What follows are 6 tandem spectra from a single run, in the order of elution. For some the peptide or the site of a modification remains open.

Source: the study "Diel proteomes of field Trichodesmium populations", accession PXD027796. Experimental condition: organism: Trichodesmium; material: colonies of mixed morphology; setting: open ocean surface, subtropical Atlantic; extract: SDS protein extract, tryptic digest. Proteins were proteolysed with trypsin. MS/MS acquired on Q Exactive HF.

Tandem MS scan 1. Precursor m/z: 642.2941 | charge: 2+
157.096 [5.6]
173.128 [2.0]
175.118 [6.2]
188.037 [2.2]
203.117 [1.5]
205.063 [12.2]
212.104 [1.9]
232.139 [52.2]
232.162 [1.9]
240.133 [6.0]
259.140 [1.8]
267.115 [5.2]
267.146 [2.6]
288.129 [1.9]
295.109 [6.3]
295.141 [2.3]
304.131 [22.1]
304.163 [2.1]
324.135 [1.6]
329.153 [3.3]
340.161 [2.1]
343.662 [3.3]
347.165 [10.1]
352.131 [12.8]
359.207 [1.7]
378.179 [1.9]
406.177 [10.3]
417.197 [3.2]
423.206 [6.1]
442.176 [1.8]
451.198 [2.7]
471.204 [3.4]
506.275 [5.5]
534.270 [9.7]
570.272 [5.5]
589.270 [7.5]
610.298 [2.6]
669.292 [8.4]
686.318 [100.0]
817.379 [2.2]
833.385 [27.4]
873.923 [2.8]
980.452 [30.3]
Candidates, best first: {"VGM[+15.9949]FFPNQN[+0.9840]GR": "99%"}
Marked peaks:
* 175.118 = y1+
* 232.139 = y2+
* 347.165 = y3+
* 589.270 = y5+
* 686.318 = y6+
* 343.662 = y6++
* 833.385 = y7+
* 417.197 = y7++
* 980.452 = y8+
* 157.096 = b2+
* 304.131 = b3+
* 451.198 = b4+
* 329.153 = y3-H2O+
* 669.292 = y6-NH3+
* 240.133 = b3-CH4SO+
* 534.270 = b5-CH4SO+
* 423.206 = a4+
* 205.063 = internal-GM[+15.9949]
* 212.104 = internal-PN
* 267.115 = internal-M[+15.9949]F-CO
* 267.146 = internal-FF-CO
* 295.109 = internal-M[+15.9949]F
* 295.141 = internal-FF
* 340.161 = internal-PNQ
* 352.131 = internal-GM[+15.9949]F
* 442.176 = internal-M[+15.9949]FF

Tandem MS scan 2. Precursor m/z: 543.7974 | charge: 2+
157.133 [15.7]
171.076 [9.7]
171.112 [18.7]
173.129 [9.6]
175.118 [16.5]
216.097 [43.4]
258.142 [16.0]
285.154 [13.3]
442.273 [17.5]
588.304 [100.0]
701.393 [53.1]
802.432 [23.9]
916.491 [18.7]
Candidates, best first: {"GINTLAD[+57.0215]AVR": "70%", "anything else": "30%"}
Marked peaks:
* 175.118 = y1+
* 588.304 = y5+
* 701.393 = y6+
* 802.432 = y7+
* 916.491 = y8+
* 171.112 = b2+
* 285.154 = b3+
* 216.097 = internal-NT

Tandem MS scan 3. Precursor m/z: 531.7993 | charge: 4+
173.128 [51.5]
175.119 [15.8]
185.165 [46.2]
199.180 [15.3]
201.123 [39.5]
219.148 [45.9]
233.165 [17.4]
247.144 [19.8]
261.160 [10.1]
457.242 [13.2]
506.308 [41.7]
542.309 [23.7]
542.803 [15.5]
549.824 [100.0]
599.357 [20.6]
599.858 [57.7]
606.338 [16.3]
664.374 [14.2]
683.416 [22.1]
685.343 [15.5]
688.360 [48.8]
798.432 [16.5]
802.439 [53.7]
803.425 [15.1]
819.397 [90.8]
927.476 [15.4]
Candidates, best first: {"KAD[+14.0157]QIDLEVSTARPGVVVGR": "30%", "K[+14.0157]ADQIDLEVSTARPGVVVGR": "5%", "anything else": "65%"}
Marked peaks (first sequence):
* 175.119 = y1+
* 683.416 = y7+
* 506.308 = y10++
* 549.824 = y11++
* 599.357 = y12++
* 457.242 = b4+
* 685.343 = b6+
* 798.432 = b7+
* 927.476 = b8+

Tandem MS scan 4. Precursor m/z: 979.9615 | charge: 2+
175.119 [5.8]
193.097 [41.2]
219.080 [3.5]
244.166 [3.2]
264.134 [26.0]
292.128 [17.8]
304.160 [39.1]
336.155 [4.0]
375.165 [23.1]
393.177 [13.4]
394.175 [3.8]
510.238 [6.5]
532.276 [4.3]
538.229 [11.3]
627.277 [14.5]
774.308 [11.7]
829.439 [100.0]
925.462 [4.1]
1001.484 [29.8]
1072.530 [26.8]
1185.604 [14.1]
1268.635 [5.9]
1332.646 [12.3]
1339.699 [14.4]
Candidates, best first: {"[+57.0215]-YATYAM[+15.9949]LAGDPSILDER": "75%", "anything else": "25%"}
Marked peaks:
* 175.119 = y1+
* 304.160 = y2+
* 532.276 = y4+
* 829.439 = y7+
* 1001.484 = y9+
* 1072.530 = y10+
* 1185.604 = y11+
* 1332.646 = y12+
* 292.128 = b2+
* 393.177 = b3+
* 627.277 = b5+
* 774.308 = b6+
* 375.165 = b3-H2O+
* 538.229 = b4-H2O+
* 193.097 = a1+
* 264.134 = a2+
* 219.080 = internal-AM[+15.9949]
* 336.155 = internal-ATY

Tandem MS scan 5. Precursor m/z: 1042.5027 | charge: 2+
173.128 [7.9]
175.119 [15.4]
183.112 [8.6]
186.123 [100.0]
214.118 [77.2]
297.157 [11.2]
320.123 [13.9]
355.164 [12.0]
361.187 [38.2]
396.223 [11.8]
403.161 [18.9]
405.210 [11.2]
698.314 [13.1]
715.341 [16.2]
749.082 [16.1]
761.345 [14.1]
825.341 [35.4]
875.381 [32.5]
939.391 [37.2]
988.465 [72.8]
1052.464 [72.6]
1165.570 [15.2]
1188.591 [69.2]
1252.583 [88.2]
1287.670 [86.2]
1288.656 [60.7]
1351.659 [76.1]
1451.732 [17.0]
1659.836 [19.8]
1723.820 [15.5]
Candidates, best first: {"NVFGDTVVSIVSGMSE[+57.0215]TER": "20%", "NVFGDTVVSIVSGM[+57.0215]SETER": "15%", "anything else": "65%"}
Marked peaks (first sequence):
* 175.119 = y1+
* 405.210 = y3+
* 1052.464 = y9+
* 1252.583 = y11+
* 1351.659 = y12+
* 1723.820 = y16+
* 214.118 = b2+
* 361.187 = b3+
* 715.341 = b7-H2O+
* 186.123 = a2+
* 320.123 = internal-FGD

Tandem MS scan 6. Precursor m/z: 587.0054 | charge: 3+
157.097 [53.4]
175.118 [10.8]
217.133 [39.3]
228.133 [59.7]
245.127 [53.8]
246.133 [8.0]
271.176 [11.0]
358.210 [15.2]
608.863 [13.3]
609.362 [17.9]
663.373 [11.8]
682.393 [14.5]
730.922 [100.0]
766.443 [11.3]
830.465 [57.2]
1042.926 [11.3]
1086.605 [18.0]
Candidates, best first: {"VGAAPFVLVVE[+14.0157]AFNRR": "55%", "VGAAPFVLVVEAFNR[+14.0157]R": "25%", "anything else": "20%"}
Marked peaks (first sequence):
* 175.118 = y1+
* 663.373 = y5+
* 608.863 = y10++
* 682.393 = y11++
* 730.922 = y12++
* 766.443 = y13++
* 830.465 = y15++
* 157.097 = b2+
* 228.133 = b3+
* 217.133 = internal-PF-CO
* 245.127 = internal-PF
* 609.362 = y10++ isotope